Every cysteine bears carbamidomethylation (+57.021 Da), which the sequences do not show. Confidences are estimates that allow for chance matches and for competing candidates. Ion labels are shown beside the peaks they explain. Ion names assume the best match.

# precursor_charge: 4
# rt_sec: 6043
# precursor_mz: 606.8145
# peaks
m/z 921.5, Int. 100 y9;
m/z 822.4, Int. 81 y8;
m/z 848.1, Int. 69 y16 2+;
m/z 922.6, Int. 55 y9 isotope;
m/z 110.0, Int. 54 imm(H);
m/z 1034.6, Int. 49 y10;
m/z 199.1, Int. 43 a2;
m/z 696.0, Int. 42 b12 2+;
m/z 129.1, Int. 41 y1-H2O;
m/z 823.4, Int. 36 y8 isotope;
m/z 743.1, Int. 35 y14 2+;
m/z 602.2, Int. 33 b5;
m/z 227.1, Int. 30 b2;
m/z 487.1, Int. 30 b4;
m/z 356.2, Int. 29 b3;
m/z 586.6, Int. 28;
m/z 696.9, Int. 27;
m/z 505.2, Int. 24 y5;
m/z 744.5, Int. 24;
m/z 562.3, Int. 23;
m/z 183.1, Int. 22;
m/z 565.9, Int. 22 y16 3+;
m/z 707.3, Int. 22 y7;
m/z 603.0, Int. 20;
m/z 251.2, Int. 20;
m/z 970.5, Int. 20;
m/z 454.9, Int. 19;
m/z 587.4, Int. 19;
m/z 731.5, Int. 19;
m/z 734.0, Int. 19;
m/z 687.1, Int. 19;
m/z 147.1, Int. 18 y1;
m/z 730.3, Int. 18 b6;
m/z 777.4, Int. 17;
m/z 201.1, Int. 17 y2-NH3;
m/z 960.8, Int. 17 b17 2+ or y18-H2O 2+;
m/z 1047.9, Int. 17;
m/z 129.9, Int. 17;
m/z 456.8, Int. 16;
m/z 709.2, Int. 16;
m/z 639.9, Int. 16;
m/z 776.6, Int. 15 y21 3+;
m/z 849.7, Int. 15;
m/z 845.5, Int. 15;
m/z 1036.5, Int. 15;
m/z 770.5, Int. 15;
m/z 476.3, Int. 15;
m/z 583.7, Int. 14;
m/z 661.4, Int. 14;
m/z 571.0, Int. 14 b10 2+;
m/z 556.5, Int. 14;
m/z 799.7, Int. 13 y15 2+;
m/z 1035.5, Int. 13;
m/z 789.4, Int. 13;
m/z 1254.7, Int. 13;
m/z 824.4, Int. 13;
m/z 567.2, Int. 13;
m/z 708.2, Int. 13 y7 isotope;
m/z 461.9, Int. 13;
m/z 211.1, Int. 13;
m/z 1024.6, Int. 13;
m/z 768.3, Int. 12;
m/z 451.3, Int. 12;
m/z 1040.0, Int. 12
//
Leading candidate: PEEMDKPLISLHLVDSDSSLAK [secure]
Mods: none; Molecular formula: C105H174N26O37S; Calculated mass: 2423.2254 Da; Mass error: +1.4 ppm; Intensity explained: 59%; Observed mass: 2423.229 Da; Order not shown by the fragments: I9-S10, L11-H12, S16-D17, S18-A21

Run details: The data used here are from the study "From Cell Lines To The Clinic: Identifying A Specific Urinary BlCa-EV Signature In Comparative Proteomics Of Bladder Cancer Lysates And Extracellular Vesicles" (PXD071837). The sample was prepared from Homo sapiens. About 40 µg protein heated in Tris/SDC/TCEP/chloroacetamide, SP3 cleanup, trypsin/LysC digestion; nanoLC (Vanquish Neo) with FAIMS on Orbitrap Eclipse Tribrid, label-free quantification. Proteolytic enzyme: trypsin. These are HCD spectra acquired on Orbitrap Eclipse. MS2 resolution: low (0.5 m/z tolerance).